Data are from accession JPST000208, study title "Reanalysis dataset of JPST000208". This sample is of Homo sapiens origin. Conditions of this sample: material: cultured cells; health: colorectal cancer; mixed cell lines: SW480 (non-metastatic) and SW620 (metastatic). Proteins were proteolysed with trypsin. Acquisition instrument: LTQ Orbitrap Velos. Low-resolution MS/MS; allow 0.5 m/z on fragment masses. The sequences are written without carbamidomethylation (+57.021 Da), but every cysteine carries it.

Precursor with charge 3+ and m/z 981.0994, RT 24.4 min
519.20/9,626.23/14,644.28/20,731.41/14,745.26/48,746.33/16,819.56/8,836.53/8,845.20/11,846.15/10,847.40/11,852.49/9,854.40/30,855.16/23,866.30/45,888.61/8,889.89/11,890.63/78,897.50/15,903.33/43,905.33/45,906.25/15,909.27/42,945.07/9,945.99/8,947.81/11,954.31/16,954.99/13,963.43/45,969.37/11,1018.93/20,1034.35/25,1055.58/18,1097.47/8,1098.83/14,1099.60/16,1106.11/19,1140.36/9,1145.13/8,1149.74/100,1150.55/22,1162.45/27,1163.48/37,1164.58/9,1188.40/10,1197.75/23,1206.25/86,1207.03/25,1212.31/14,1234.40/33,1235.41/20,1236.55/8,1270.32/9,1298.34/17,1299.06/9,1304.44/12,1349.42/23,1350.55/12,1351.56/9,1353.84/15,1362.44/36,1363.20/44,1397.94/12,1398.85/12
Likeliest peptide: SEEGKLSTSQDAACKDAEECPETAEAK [very high, 99%]
Modified residues: only the fixed ones
Calculated mass: 2940.2601 Da
Share of listed intensity explained: 67%
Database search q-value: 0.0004
Protein match: Serine/threonine-protein phosphatase 6 regulatory subunit 3 (PPP6R3, Q5H9R7)
Residues: 817-843
Organism: Homo sapiens
Observed mass: 2940.276 Da
Assignments:
m/z 519.20: y5
m/z 745.26: y7
m/z 905.33: y8
m/z 1034.35: y9
m/z 1163.48: y10
m/z 1234.40: y11
m/z 1349.42: y12
m/z 819.56: y14++
m/z 890.63: y16++
m/z 947.81: y17++
m/z 1055.58: y19++
m/z 1106.11: y20++
m/z 1149.74: y21++
m/z 1206.25: y22++
m/z 1270.32: y23++
m/z 1363.20: y25++
m/z 909.27: y25+++
m/z 644.28: b6
m/z 1162.45: b11
m/z 1304.44: b13
m/z 854.40: b16++
m/z 889.89: b17++
m/z 954.31: b18++
m/z 1018.93: b19++
m/z 1098.83: b20++
m/z 1362.44: b25++
m/z 1397.94: b26++
m/z 626.23: b6-H2O
m/z 1298.34: b24++ or y24++
m/z 746.33: y7 isotope
m/z 906.25: y8 isotope
m/z 1164.58: y10 isotope
m/z 1235.41: y11 isotope
m/z 1350.55: y12 isotope